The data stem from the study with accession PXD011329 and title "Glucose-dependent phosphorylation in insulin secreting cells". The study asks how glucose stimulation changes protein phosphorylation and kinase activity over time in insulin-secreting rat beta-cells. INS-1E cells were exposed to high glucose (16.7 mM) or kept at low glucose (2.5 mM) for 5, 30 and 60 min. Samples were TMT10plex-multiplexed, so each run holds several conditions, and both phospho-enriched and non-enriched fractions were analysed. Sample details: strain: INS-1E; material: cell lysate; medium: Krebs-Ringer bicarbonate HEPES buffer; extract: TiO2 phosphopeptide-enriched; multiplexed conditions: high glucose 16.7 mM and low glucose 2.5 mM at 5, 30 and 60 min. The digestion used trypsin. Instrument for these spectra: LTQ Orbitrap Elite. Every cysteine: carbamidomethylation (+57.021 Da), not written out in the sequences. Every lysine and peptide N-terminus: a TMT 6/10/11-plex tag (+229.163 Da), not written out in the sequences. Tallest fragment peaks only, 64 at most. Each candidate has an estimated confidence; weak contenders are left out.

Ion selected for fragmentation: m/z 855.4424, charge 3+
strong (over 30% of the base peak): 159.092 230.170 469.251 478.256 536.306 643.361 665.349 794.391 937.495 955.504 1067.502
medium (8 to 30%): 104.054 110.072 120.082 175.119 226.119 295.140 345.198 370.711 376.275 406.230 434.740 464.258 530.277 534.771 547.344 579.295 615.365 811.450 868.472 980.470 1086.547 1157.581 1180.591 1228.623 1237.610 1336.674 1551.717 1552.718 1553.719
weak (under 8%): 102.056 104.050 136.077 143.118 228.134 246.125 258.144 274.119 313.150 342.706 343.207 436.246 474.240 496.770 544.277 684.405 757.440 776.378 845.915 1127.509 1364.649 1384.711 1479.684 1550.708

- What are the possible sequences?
  1. DANLPAGSMAAVGLSWEECK [fairly high]

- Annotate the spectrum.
  b4 643.361 | b8-H2O 937.495 | whole tag 230.170 | b8 955.504 | immonium W 159.092 | y2 536.306 | y6 1067.502 | y4 794.391 | y3 665.349 | y1 376.275 | immonium M 104.054 | y8 1237.610 | y5 980.470 | b3 530.277 | b11 1228.623 | b6 811.450 | b10 1157.581 | b7 868.472 | PAG internal 226.119 | a4 615.365 | b1 345.198 | y7 1180.591 | b9 1086.547 | y9 1336.674 | PAGS internal 313.150 | SW internal 274.119 | y4-H2O 776.378 | GLS internal 258.144 | b13 1384.711 | NL internal 228.134 | immonium E 102.056 | SW-CO internal 246.125

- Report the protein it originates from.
  Fatty acid synthase (Fasn, P12785), residues 612 to 631.

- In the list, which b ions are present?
  b1, b3, b4, b6, b7, b8, b9, b10, b11 and b13.